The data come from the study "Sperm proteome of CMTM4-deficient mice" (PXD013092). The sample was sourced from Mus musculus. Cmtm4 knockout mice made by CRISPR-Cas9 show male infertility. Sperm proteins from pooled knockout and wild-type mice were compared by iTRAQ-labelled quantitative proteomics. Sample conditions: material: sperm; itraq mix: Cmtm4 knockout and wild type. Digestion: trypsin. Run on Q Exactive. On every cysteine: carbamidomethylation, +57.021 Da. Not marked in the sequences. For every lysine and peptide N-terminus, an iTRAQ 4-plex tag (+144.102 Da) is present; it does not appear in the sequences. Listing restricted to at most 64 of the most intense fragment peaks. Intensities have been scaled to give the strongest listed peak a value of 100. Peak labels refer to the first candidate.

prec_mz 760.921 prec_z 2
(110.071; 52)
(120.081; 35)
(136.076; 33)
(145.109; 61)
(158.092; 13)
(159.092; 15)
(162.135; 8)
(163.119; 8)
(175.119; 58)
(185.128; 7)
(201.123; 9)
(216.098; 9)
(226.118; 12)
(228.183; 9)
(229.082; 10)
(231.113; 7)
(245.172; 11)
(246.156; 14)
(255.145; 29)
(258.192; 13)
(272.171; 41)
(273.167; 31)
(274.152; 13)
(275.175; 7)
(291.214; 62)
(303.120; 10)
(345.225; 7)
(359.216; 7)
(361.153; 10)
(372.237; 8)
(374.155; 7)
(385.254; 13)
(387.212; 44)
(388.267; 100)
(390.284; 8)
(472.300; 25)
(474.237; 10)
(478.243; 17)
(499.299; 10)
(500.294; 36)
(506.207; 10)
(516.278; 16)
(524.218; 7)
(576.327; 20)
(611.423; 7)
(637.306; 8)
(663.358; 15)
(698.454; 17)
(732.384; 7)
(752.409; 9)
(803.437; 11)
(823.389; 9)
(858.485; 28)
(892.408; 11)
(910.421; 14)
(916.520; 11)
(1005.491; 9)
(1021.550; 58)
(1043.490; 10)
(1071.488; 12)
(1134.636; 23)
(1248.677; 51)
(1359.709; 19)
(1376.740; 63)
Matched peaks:
136.08  immonium Y
145.11  whole tag
158.09  y1-NH3
175.12  y1
201.12  SL internal
245.17  a1
255.15  y2-NH3
272.17  y2
273.17  b1
359.22  a2
361.15  CSL internal
385.25  y3
387.21  b2
472.30  a3
474.24  CSLI internal
500.29  b3
524.22  IYCS internal
611.42  y5
663.36  b4
698.45  y6
752.41  precursor-NH3++
823.39  b5
858.49  y7
892.41  b6-H2O
910.42  b6
1005.49  b7-H2O
1021.55  y8
1134.64  y9
1248.68  y10
Peptide call: QNIYCSLIIPR
ID confidence: 99%
Monoisotopic mass: 1519.8303 Da
Intensity explained: 52%
Backbone bonds with an ion: 9 of 10
Order taken from the database: none